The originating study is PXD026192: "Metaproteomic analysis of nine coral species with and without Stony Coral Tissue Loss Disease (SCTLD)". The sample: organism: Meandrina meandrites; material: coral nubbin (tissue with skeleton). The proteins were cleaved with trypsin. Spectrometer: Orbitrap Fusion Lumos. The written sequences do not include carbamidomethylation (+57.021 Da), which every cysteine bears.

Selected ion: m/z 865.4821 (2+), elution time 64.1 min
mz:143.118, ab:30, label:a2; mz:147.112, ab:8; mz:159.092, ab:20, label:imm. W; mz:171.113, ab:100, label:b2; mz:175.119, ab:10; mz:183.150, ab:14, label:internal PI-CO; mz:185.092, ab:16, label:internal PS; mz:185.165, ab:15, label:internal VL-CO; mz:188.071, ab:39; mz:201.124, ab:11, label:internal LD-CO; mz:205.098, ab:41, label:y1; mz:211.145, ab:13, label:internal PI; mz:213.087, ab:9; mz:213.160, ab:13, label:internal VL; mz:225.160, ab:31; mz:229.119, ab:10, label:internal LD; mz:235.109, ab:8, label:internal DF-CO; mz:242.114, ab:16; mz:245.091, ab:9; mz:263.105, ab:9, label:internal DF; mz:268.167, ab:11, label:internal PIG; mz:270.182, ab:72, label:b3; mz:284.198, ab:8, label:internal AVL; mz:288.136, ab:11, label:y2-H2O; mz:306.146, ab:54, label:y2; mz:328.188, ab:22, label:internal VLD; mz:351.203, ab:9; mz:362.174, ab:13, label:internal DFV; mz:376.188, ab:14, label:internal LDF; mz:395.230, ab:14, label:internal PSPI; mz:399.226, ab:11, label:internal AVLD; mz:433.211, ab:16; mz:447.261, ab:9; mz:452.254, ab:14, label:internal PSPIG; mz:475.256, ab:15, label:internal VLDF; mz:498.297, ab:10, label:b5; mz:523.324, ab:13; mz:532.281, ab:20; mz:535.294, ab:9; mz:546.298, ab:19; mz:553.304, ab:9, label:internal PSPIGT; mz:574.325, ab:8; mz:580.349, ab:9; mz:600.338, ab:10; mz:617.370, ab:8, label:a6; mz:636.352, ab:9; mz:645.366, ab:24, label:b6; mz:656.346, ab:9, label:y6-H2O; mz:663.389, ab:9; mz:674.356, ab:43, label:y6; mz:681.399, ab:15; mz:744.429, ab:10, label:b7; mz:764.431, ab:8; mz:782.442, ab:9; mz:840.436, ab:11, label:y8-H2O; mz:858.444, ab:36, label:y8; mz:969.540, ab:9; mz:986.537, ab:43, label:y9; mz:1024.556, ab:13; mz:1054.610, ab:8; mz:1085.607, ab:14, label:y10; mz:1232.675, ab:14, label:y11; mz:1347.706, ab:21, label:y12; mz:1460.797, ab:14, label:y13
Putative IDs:
  VAVLDFVKPSPIGTTW, probability 99%
Modifications: none; Molecular formula: C83H128N18O22; Precursor error: +2.7 ppm; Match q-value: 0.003; Precursor neutral mass: 1728.950 Da; Order not fixed by the main ion series: V1-A2, P9-S10, P11-T14